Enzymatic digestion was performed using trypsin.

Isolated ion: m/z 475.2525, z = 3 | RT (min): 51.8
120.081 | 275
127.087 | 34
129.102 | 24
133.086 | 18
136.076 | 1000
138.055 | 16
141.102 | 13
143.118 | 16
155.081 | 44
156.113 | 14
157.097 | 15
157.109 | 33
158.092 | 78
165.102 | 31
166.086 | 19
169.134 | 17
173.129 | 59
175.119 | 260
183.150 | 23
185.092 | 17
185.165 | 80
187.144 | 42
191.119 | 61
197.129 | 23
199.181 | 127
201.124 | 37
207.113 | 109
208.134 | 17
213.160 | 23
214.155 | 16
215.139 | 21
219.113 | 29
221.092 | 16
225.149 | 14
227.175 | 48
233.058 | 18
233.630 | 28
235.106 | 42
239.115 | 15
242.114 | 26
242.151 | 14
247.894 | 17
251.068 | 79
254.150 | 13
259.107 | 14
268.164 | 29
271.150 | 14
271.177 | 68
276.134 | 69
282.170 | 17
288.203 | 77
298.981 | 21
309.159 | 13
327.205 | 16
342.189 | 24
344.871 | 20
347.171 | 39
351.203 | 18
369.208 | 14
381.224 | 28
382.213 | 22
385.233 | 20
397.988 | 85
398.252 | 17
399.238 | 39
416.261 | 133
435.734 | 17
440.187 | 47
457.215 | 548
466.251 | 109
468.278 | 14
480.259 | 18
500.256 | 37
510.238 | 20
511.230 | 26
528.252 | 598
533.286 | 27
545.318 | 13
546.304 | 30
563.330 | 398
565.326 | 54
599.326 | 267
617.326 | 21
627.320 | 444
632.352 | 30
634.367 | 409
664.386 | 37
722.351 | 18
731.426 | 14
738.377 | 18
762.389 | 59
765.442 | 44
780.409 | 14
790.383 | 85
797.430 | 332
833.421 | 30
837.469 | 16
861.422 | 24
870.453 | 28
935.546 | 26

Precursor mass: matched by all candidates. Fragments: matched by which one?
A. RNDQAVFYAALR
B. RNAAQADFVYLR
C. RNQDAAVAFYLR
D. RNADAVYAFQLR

Best fit: D

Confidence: firm, 99%
Annotation: 136.076 (imm Y) | 528.252 (b5) | 457.215 (b4) | 627.320 (b6) | 634.367 (y5) | 563.330 (y4) | 797.430 (y6) | 120.081 (imm F) | 599.326 (a6) | 175.119 (y1) | 416.261 (y3) | 207.113 (internal-YA-28) | 790.383 (b7) | 158.092 (y1-17) | 288.203 (y2) | 276.134 (internal-FQ) | 271.177 (y2-17) | 191.119 (internal-AF-28) | 762.389 (a7) | 440.187 (b4-17) | 235.106 (internal-YA) | 399.238 (y3-17) | 347.171 (internal-AFQ) | 500.256 (a5) | 157.109 (y1-18) | 546.304 (y4-17) | 833.421 (a8) | 219.113 (internal-AF) | 511.230 (b5-17) | 861.422 (b8) | 342.189 (b3) | 510.238 (b5-18) | 282.170 (y4^2) | 398.252 (y3-18) | 214.155 (internal-QL-28) | 780.409 (y6-17) | 271.150 (b2) | 242.151 (internal-QL) | 545.318 (y4-18)